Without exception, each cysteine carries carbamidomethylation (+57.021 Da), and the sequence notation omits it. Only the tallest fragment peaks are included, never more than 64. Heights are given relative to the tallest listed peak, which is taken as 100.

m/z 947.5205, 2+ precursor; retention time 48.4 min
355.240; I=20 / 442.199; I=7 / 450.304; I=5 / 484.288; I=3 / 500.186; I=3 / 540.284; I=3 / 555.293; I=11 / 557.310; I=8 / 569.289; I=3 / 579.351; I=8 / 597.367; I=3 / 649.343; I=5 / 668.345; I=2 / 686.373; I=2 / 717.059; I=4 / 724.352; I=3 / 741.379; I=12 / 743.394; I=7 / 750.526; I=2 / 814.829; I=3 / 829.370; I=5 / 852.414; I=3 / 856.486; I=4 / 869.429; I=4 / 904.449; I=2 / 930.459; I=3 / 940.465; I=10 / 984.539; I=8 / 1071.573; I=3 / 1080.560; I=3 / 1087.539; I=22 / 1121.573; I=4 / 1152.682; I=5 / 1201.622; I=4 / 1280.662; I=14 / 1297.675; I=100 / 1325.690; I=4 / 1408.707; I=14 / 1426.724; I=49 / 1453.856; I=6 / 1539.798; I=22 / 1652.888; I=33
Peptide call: QILIEPIFAQWIQSAH
Confidence in the match: 0.99
Mods: none
Elemental formula: C90H136N22O23
Mass error: +6.1 ppm
Bond coverage: 10 of 15
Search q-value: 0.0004
Observed mass: 1893.026 Da
Cleavage: one end was not made by the enzyme
Order taken from the database: Q1-I2, P6-I7, Q13-H16
Assignments: b3 at 355.24, y4 at 442.20, b4-H2O at 450.30, y5 at 555.29, internal PIFAQ at 557.31, b5-H2O at 579.35, b5 at 597.37, y11^2 at 649.34, y6-NH3 at 724.35, y6 at 741.38, internal PIFAQW at 743.39, y7-NH3 at 852.41, y7 at 869.43, y8 at 940.47, y9 at 1087.54, y11-NH3 at 1280.66, y11 at 1297.68, y12-H2O at 1408.71, y12 at 1426.72, y13 at 1539.80, y14 at 1652.89

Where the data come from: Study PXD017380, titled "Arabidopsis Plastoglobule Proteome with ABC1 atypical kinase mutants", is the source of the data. The biological material was derived from Arabidopsis thaliana. Digested with trypsin. Which instrument? Q Exactive.